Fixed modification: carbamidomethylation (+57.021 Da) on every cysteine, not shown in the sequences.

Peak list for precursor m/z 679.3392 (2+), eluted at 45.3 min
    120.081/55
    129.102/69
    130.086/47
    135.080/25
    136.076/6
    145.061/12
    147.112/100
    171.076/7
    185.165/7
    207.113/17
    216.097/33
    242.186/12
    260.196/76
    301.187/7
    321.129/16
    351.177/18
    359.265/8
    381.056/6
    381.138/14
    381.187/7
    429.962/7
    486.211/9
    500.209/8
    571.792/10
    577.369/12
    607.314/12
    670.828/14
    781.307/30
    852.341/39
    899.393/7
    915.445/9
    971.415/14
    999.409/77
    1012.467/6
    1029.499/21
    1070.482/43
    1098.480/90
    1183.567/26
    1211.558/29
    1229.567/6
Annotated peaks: 147.112 y(1)+ +K | 260.196 y(2)+ +L | 359.265 y(3)+ +V | 577.369 y(5)+ +AF | 915.445 y(8)+ +SND(na) | 1029.499 y(9)+ +N | 571.792 y(10)++ +L | 607.314 y(11)++ +A | 145.061 b(2)+ +SG | 216.097 b(3)+ +A | 781.307 b(8)+ | 852.341 b(9)+ +A | 999.409 b(10)+ +F | 1098.480 b(11)+ +V | 1211.558 b(12)+ +L | 129.102 y(1)-H2O+ | 130.086 y(1)-NH3+ | 242.186 y(2)-H2O+ | 1012.467 y(9)-NH3+ | 971.415 a(10)+ | 1070.482 a(11)+ | 1183.567 a(12)+ | 670.828 precursor-NH3++ | 120.081 imm. F
Peptide call: SGALNSNDAFVLK plus a sodium ion in place of a proton (+21.982 Da), site not determined (90%)
Neutral mass: 1356.664 Da

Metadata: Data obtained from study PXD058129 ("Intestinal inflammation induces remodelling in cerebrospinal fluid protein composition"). This one is from Mus musculus. Conditions of this sample: material: cerebrospinal fluid; extract: ENRICH-iST bead enrichment. Enzyme used for proteolysis: trypsin. Measured on Q Exactive.